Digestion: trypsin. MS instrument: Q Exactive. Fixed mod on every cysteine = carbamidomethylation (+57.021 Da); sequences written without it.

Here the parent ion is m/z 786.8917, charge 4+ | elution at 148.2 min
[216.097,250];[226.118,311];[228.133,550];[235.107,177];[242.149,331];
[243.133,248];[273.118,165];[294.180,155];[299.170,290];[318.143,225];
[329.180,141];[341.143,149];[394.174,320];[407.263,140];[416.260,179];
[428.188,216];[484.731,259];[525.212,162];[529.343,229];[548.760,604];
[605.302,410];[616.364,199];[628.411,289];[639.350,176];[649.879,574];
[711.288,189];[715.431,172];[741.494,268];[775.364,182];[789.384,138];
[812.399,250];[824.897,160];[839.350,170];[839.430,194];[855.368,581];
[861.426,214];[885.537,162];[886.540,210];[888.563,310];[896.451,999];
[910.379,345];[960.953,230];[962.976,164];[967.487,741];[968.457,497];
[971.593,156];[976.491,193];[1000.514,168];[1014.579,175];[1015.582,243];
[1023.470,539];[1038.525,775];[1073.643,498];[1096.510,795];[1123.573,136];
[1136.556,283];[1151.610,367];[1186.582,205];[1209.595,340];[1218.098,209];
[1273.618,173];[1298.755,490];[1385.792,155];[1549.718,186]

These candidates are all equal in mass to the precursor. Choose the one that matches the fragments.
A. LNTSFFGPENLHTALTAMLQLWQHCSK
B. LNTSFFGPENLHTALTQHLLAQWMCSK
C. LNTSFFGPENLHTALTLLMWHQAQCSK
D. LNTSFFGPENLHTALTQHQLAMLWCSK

Answer: B

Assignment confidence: secure
Fragment ions:
  228.133 b2
  329.180 b3
  341.143 int. PEN
  394.174 y3
  525.212 y4
  711.288 y5
  812.399 y21^3
  839.350 y6
  861.426 y22^3
  910.379 y7
  962.976 y16^2
  1023.470 y8
  1136.556 y9
  1218.098 y21^2
  1273.618 y10
Another precursor seems to contribute: NAIEDGSVVSGAGALEVAVADALVK [z=3] - b3 299.170, y6 616.364, y7 715.431, y9 885.537, y10 1014.579